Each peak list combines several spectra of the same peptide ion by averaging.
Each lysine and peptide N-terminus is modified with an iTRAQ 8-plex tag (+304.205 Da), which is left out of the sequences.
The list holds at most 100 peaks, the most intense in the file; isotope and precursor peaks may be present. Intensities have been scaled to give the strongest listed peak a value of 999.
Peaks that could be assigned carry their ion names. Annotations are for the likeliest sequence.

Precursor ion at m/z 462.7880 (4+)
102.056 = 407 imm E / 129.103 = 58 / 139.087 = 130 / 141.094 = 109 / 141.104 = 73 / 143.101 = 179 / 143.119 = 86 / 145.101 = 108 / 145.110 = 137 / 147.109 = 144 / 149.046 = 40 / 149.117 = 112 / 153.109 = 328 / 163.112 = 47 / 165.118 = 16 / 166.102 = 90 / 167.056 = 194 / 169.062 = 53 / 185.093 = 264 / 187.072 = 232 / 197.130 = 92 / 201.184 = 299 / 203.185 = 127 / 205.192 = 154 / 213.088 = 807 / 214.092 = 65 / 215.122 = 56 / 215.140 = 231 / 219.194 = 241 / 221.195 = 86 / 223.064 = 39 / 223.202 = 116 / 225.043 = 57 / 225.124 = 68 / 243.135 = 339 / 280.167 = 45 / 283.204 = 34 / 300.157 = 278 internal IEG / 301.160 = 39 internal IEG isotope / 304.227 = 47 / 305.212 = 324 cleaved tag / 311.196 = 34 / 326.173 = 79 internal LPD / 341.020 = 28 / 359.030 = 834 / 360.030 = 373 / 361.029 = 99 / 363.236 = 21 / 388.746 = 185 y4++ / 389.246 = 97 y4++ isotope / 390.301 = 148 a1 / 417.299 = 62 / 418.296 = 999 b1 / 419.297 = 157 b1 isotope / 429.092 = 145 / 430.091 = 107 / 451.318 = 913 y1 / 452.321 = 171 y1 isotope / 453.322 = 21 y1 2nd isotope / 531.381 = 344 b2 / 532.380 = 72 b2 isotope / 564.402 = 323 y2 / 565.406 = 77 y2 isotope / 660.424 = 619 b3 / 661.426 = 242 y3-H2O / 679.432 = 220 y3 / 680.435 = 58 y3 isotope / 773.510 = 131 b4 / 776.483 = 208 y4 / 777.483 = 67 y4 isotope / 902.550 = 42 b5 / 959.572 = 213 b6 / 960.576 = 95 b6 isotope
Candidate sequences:
1. ILEIEGLPDLK: 0.99
Mods: only the fixed ones | Molecular formula: C71[13C]14H146N18[15N]2O24 | Calculated mass: 1847.1229 Da | Protein: Aconitate hydratase B (acnB, P36683) | Protein positions: 578-588 | Protein's organism: Escherichia coli | Stretches of unproven order: none

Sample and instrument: The sample under study is from Escherichia coli. Spectra were acquired by HCD fragmentation.